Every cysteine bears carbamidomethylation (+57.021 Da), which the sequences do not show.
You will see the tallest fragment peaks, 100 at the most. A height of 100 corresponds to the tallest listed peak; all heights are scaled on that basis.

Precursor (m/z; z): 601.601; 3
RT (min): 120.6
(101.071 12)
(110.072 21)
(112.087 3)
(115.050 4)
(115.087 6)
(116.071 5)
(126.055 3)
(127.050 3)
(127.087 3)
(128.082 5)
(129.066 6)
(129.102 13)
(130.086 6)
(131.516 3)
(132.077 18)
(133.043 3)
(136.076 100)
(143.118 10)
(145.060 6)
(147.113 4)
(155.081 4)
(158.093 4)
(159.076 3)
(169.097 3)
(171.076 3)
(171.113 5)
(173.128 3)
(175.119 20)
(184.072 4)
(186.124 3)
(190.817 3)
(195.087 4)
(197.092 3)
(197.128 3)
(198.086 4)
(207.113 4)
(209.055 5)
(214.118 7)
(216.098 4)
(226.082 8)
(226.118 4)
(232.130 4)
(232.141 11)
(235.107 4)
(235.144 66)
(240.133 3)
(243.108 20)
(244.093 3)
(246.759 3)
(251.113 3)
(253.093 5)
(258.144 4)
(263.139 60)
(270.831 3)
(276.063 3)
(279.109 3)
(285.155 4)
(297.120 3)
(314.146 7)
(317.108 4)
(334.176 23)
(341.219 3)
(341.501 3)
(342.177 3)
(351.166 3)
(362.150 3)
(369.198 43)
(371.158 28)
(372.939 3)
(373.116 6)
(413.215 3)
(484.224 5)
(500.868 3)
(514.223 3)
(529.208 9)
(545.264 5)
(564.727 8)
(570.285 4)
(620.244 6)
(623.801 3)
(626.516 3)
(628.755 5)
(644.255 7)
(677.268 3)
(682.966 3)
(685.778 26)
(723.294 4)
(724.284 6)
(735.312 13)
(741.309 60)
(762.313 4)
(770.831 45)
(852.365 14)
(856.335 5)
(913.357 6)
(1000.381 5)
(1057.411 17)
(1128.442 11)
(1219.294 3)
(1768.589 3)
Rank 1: VYAVNQAGSGDPCDHGR (very strong)
Modifications: only the fixed ones
Molecular formula: C73H111N25O27S
Share of listed intensity explained: 81%
Cleavages seen: 16 of 16
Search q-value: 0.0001
Species: Brugia malayi
Observed mass: 1801.781 Da
Peak assignments:
mz,ion
101.071,immonium Q
110.072,immonium H
112.087,immonium R-NH3
127.050,GS-H2O internal
129.066,AG internal
133.043,immonium C(cam)
136.076,immonium Y
143.118,AV-CO internal
145.060,GS internal
158.093,y1-NH3
171.113,AV internal
175.119,y1
186.124,VN-CO internal
195.087,HG internal
198.086,AGS-H2O internal
207.113,YA-CO internal
214.118,VN internal
216.098,AGS internal
232.141,y2
235.107,YA internal
235.144,a2
243.108,NQ internal
253.093,DH internal
263.139,b2
276.063,CD internal
285.155,AVN internal
314.146,NQA internal
317.108,GSGD internal
334.176,b3
342.177,VNQ internal
362.150,y6-H2O++
369.198,y3
371.158,y6++
373.116,DPC internal
413.215,AVNQ internal
484.224,y4
514.223,y15+++
529.208,y10++
564.727,y11++
620.244,y12-NH3++
628.755,y12++
644.255,y5
677.268,y13-NH3++
685.778,y13++
723.294,y6-H2O
724.284,y6-NH3
735.312,y14++
741.309,y6
762.313,y15-NH3++
770.831,y15++
852.365,y16++
856.335,y7
913.357,y8
1000.381,y9
1057.411,y10
1128.442,y11

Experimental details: Organism(s): Brugia malayi. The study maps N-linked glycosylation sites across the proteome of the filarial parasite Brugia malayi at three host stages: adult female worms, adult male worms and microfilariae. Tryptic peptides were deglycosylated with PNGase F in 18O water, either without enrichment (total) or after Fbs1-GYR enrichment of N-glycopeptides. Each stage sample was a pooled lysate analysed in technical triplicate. Recorded for this sample: material: whole worms; time: adult male; treatment: PNGase F deglycosylation in 18O water; extract: total tryptic peptides (no enrichment). Cleavage enzyme: trypsin. Mass spectrometer used: Q Exactive.